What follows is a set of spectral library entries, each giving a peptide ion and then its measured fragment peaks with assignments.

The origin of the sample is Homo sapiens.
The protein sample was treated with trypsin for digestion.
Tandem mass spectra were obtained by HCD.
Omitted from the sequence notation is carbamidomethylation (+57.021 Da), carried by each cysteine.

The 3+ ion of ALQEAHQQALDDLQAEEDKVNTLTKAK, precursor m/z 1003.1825
(129.102 100%) y1-H2O
(147.113 15%) y1
(157.133 48%) a2
(175.119 13%)
(185.128 24%) b2
(218.149 48%) y2
(230.149 37%) TK internal
(242.149 18%) LQ internal
(258.108 23%) QE internal
(313.186 38%) b3
(329.145 26%) QEA internal
(344.145 25%) LDD internal
(346.244 29%) y3
(415.182 11%) ALDD internal
(442.228 35%) b4
(447.291 40%) y4
(453.722 14%) b8 2+
(489.242 25%) b9 2+
(501.818 19%) y9 2+
(513.265 16%) b5
(560.377 12%) y5
(603.297 13%) b11 2+
(622.327 19%) a6
(650.325 30%) b6
(660.811 49%) b12 2+
(661.422 13%) y6
(667.348 15%)
(723.890 15%) y13 2+
(775.465 49%) y7
(778.382 43%) b7
(779.402 13%) y14-NH3 2+
(808.360 12%)
(832.767 12%)
(844.467 13%) y15 2+
(874.534 45%) y8
(889.425 11%)
(901.974 16%) y16 2+
(906.440 50%) b8
(936.464 19%)
(959.493 12%) y17 2+
(977.477 63%) b9
(997.177 14%) prec-H2O 3+
(1008.435 14%)
(1090.562 31%) b10
(1106.551 16%)
(1117.652 26%) y10
(1171.101 15%) y21-NH3 2+
(1205.588 27%) b11
(1229.632 14%)
(1246.695 34%) y11
(1248.136 22%) y22 2+
(1283.651 16%) y23 2+
(1320.614 78%) b12
(1348.192 13%)
(1348.677 17%)
(1357.733 12%) y12-H2O
(1375.738 29%) y12
(1433.702 46%) b13
(1446.775 49%) y13
(1448.799 12%)
(1557.816 14%) y14-NH3
(1561.754 21%) b14
(1574.830 18%) y14
(1632.807 14%) b15
Est. probability: 0.99

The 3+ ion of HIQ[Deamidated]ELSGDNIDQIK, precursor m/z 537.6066
(110.072 33%) H immonium
(127.050 8%) SG-H2O internal
(129.102 12%) y1-H2O
(130.086 17%) y1-NH3
(145.061 13%) SG internal
(147.113 27%) y1
(173.056 6%) GD internal
(178.134 10%)
(183.113 4%)
(200.139 12%) NI-CO internal
(212.066 6%)
(223.155 42%) a2
(227.066 4%)
(228.134 4%) NI internal
(230.077 9%) DN internal
(243.134 5%) IQ[Deamidated] internal
(244.093 36%) DQ internal
(251.150 59%) b2
(260.087 14%) SGD internal
(260.197 23%) y2
(279.655 4%)
(287.099 5%) GDN internal
(298.140 4%)
(332.176 4%)
(337.145 5%)
(346.174 9%) b6-H2O 2+
(355.181 10%) b6 2+
(357.176 16%) IDQ internal
(360.688 11%)
(362.182 33%) b3-H2O
(370.245 15%) y3-H2O
(371.228 21%) y3-NH3
(372.179 8%) IQ[Deamidated]E internal
(374.131 6%) SGDN internal
(374.685 4%) b7-H2O 2+
(380.193 16%) b3
(388.256 16%) y3
(432.196 5%) b8-H2O 2+
(481.244 9%) a4
(485.270 5%) y4-H2O
(486.255 9%) y4-NH3
(491.225 10%) b4-H2O
(503.282 100%) y4
(508.250 6%)
(509.236 100%) b4
(594.326 16%) a5
(604.310 7%) b5-H2O
(616.366 32%) y5
(622.320 49%) b5
(691.341 10%) b6-H2O
(709.353 8%) b6
(713.383 8%) y6-NH3
(730.409 25%) y6
(766.367 5%) b7
(828.409 5%) y7-NH3
(845.441 8%) y7
(881.400 15%) b8
(885.434 9%) y8-NH3
(902.459 11%) y8
(972.465 5%) y9-NH3
(977.431 4%) b9-H2O
(978.422 6%) b9-NH3
(989.490 7%) y9
(995.443 12%) b9
Est. probability: 0.99

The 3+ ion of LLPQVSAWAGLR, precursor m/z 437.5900
(115.087 21%)
(115.093 3%)
(120.081 18%)
(129.102 3%)
(130.065 11%)
(132.080 4%)
(142.110 3%)
(143.118 10%) GL-CO internal
(147.113 9%)
(158.093 4%) y1-NH3
(159.080 3%)
(159.092 41%) W immonium
(170.060 5%)
(171.113 3%) GL internal
(175.119 33%) y1
(183.114 4%)
(187.087 9%)
(197.128 3%)
(198.123 18%) PQ-CO internal
(199.163 4%)
(199.180 95%) a2
(208.635 3%) y4 2+
(226.119 63%) PQ internal
(227.175 23%) b2
(228.134 4%) QV internal
(288.203 3%) y2
(293.161 12%) y5-NH3 2+
(310.187 5%)
(321.173 3%)
(325.187 10%) PQV internal
(328.198 9%) y3-NH3
(343.198 10%)
(345.224 58%) y3
(364.706 4%)
(367.197 5%)
(369.175 4%)
(399.234 3%) y4-NH3
(416.262 80%) y4
(455.258 5%)
(465.247 4%)
(476.262 19%)
(476.757 9%)
(483.256 11%) PQVSA internal
(485.266 11%) y9-H2O 2+
(516.276 3%)
(525.281 16%)
(533.795 23%) y10-H2O 2+
(534.289 10%) y10-NH3 2+
(542.798 29%) y10 2+
(591.291 17%)
(596.345 3%)
(602.342 38%) y5
(663.419 3%)
(669.335 10%) PQVSAW internal
(704.374 16%)
(742.406 16%) y7-H2O
(760.409 30%) y7
(841.466 34%) y8-H2O
(859.477 100%) y8
(952.522 4%)
(969.528 12%) y9-H2O
(970.512 21%) y9-NH3
(987.087 8%)
(987.547 27%)
Est. probability: 0.99

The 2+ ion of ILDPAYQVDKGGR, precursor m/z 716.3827
(109.653 3%)
(141.102 3%) PA-CO internal
(167.391 3%)
(169.097 8%) PA internal
(175.119 5%) y1
(188.800 3%)
(199.180 28%) a2
(208.290 3%)
(209.224 2%)
(211.682 3%)
(213.087 3%) DP internal
(227.175 13%) b2
(268.606 3%)
(284.125 6%) DPA internal
(297.192 4%)
(299.431 3%)
(306.859 3%)
(342.202 18%) b3
(354.656 3%)
(358.145 5%)
(406.781 3%)
(417.255 12%) y4
(436.230 3%)
(439.260 5%) b4
(457.214 5%)
(460.223 6%) PAYQ internal
(461.748 5%) y8 2+
(487.265 3%)
(497.265 4%) y9 2+
(510.300 5%) b5
(532.289 6%) y5
(534.809 3%)
(545.784 100%) y10 2+
(561.015 4%)
(577.805 6%)
(578.303 14%)
(603.298 31%) y11 2+
(606.321 6%)
(606.807 12%)
(628.834 3%)
(631.352 12%) y6
(659.853 8%) y12 2+
(673.374 5%)
(684.193 5%)
(705.368 3%)
(759.394 23%)
(760.379 11%)
(761.393 5%)
(860.381 5%)
(887.459 8%)
(888.434 12%)
(889.458 3%)
(922.474 23%) y8
(923.514 8%)
(930.587 3%)
(993.543 9%)
(1090.561 54%) y10
(1142.190 3%)
(1155.616 5%)
(1205.587 31%) y11
(1206.644 13%)
(1209.784 4%)
(1221.257 3%)
(1360.552 3%)
Est. probability: 0.99

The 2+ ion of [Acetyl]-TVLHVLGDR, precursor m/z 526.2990
(104.053 3%)
(105.066 8%)
(110.071 100%) H immonium
(112.087 3%) R-NH3 immonium
(116.071 50%) a1
(120.081 15%)
(129.102 8%)
(130.086 5%)
(136.076 4%)
(143.081 3%)
(147.113 4%)
(153.102 6%)
(158.092 7%) y1-NH3
(166.061 7%)
(166.086 8%)
(169.133 14%)
(171.113 6%) LG internal
(175.119 58%) y1
(185.165 5%)
(187.090 4%)
(197.128 46%)
(209.139 25%) HV-CO internal
(215.139 83%) a2
(223.155 10%) LH-CO internal
(225.123 29%) b2-H2O
(234.123 8%)
(235.093 5%)
(237.134 22%) HV internal
(238.119 3%)
(243.134 33%) b2
(251.150 32%) LH internal
(252.109 9%)
(266.113 3%)
(267.108 3%)
(284.124 3%)
(308.172 3%)
(323.146 5%)
(330.141 7%) y3-NH3
(332.208 7%)
(347.167 12%) y3
(349.150 3%)
(350.219 28%) VLH internal
(378.213 3%)
(395.155 4%)
(413.166 5%)
(435.721 3%)
(443.225 8%) y4-NH3
(447.270 3%)
(460.251 58%) y4
(475.267 5%) b4-H2O
(480.244 3%)
(493.276 7%) b4
(498.255 4%)
(522.267 4%)
(542.291 3%) y5-NH3
(559.319 82%) y5
(630.363 6%)
(675.289 5%)
(679.352 4%) y6-NH3
(696.378 71%) y6
(720.416 3%)
(792.433 3%) y7-NH3
(809.462 71%) y7
(908.531 3%) y8
Est. probability: 0.99